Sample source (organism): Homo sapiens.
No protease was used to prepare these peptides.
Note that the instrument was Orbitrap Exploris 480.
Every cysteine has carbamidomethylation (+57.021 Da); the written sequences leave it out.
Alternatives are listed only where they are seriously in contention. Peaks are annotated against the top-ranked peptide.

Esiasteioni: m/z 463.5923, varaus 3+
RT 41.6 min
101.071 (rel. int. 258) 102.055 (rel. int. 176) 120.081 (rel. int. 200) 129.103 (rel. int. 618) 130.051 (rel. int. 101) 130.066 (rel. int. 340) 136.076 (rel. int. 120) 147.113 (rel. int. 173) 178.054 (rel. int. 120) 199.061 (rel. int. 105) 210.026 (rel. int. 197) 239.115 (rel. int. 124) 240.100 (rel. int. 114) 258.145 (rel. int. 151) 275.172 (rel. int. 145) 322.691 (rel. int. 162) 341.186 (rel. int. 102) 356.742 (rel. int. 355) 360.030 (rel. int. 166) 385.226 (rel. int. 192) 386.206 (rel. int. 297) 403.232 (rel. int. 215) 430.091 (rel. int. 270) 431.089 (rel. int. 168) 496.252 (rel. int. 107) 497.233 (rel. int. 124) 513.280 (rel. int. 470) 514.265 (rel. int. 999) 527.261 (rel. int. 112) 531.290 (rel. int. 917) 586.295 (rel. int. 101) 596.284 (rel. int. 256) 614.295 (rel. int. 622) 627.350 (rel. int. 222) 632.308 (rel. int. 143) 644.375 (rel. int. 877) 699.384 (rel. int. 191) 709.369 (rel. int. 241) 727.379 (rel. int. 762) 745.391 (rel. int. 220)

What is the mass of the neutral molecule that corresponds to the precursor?
1387.755 Da, which is the difference m/z − 1.00728 multiplied by 3.

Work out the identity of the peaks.
y4-NH3 at 514.265; y4 at 531.290; y5 at 644.375; b6-H2O at 727.379; b5-H2O at 614.295; y1-H2O at 129.103; y4-H2O at 513.280; y3-NH3 at 386.206; Imm-Q at 101.071; y5-NH3 at 627.350; b6 at 745.391; y3 at 403.232; a1 at 102.055; y1 at 147.113; y5++ at 322.691; y2-NH3 at 258.145; y2 at 275.172; b5 at 632.308; b4-H2O at 527.261; b3-H2O at 341.186

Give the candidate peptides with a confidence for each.
ETKWSLLQQQK
Confidence in the match: high